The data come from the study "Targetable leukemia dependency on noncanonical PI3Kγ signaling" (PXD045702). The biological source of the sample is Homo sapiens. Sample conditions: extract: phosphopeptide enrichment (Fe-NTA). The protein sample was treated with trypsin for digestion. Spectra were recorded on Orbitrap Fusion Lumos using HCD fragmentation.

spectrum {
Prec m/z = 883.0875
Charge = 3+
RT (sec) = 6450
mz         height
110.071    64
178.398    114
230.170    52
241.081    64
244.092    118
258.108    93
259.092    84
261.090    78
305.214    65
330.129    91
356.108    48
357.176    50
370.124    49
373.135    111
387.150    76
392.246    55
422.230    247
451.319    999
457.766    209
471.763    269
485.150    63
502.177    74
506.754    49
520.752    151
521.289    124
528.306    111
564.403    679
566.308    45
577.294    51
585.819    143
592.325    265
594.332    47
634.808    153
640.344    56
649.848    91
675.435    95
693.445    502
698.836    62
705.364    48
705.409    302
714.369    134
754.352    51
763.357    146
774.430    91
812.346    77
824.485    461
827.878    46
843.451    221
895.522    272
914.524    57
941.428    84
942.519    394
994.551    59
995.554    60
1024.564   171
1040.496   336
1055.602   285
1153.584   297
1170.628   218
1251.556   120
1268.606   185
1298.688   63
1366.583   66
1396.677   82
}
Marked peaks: y1+ +K[TMTpro] at 451.319 | y2+ +I at 564.403 | y3+ +E at 693.445 | y4+ +M at 824.485 | y5+ +A at 895.522 | y6+ +E at 1024.564 | b1+ +[TMTpro]-S at 392.246 | b2+ +E at 521.289 | b3+ +A at 592.325 | b4+ +L at 705.409 | b8+ at 1251.556 | b9+ +D at 1366.583 | y3-H2O+ at 675.435 | b5-H3PO4+ at 774.430 | b6-H3PO4+ at 941.428 | b7-H3PO4+ at 1040.496 | b8-H3PO4+ at 1153.584 | b9-H3PO4+ at 1268.606 | int EE-H2O at 241.081 | int DQ at 244.092 | int QE at 258.108 | int EE at 259.092 | int ME at 261.090 | int EEA at 330.129 | int LDQ at 357.176 | int DQE at 373.135 | int QEE at 387.150 | int DQEE at 502.177 | cleaved tag at 305.214
Proposed sequence: [TMTpro]-SEALS[Phospho]S[Phospho]VLDQEEAMEIK[TMTpro]
Estimated confidence: confident, 99%
Competing matches: none close
Mods: a TMTpro tag on the N-terminus, phosphorylation on S5, phosphorylation on S6 and a TMTpro tag on K17; Elemental formula: C94[13C]14H183N21[15N]4O44P2S; Monoisotopic mass: 2646.2398 Da; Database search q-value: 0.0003; Species: Homo sapiens; Observed mass: 2646.241 Da; Stretches of unproven order: S5-L8, Q10-E11